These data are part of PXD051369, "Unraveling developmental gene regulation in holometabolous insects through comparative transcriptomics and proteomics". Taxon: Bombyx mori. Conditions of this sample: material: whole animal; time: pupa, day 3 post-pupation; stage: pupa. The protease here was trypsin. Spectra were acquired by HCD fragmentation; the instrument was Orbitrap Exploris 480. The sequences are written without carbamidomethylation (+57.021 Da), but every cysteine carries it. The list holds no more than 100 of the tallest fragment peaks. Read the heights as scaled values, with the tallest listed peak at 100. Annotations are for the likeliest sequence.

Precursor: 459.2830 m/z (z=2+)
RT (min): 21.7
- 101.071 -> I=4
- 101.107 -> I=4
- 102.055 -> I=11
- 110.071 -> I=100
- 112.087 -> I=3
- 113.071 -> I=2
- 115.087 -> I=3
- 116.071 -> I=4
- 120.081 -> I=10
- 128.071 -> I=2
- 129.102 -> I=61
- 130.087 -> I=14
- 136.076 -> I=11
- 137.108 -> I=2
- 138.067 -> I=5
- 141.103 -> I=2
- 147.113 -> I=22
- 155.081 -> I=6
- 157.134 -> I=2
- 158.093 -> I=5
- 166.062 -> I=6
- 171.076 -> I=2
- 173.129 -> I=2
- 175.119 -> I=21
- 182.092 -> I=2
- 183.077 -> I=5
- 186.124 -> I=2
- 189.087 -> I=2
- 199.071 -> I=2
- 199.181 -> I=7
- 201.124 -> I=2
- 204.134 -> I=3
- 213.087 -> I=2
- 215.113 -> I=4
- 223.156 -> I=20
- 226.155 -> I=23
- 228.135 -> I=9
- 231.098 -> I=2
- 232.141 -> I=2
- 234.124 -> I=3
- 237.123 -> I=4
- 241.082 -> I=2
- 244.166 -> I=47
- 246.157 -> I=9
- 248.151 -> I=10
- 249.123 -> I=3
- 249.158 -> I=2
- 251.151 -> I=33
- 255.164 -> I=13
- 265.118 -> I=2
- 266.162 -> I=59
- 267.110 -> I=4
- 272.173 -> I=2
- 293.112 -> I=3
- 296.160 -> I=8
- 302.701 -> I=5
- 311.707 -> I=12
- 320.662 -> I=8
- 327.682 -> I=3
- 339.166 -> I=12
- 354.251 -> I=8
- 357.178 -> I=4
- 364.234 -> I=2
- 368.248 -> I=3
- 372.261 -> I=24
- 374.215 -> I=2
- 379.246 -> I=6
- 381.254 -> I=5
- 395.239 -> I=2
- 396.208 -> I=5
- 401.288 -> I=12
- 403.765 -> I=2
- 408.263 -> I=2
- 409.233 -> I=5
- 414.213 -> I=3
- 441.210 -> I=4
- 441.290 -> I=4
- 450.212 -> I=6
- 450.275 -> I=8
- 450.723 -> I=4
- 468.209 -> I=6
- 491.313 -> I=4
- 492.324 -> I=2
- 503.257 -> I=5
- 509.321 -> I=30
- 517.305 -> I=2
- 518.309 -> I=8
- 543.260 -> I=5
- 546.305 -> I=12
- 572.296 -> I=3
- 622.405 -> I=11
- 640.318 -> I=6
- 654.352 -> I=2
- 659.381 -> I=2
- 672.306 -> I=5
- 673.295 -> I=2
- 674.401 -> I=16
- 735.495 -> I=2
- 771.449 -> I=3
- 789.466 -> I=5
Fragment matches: 147.11 [y1] | 244.17 [y2] | 372.26 [y3] | 509.32 [y4] | 255.16 [y4²⁺] | 622.41 [y5] | 311.71 [y5²⁺] | 735.50 [y6] | 368.25 [y6²⁺] | 403.77 [y7²⁺] | 183.08 [b2] | 296.16 [b3] | 546.31 [b5] | 674.40 [b6] | 771.45 [b7] | 129.10 [y1-H2O] | 130.09 [y1-NH3] | 226.16 [y2-H2O] | 354.25 [y3-H2O] | 491.31 [y4-H2O] | 155.08 [a2] | 518.31 [a5] | 450.28 [prec-H2O²⁺] | 364.23 [internal LIH] | 379.25 [internal IHK] | 101.07 [Q immonium] | 101.11 [K immonium] | 110.07 [H immonium]
Proposed peptide: [-17.0265]-QALIHKPK
Match probability: 0.99
Modified residues: cyclisation to pyroglutamate on the N-terminus
Monoisotopic mass: 916.5494 Da
Mass error: +2.2 ppm
Intensity explained: 52%
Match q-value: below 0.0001
Residues the ladder does not order: none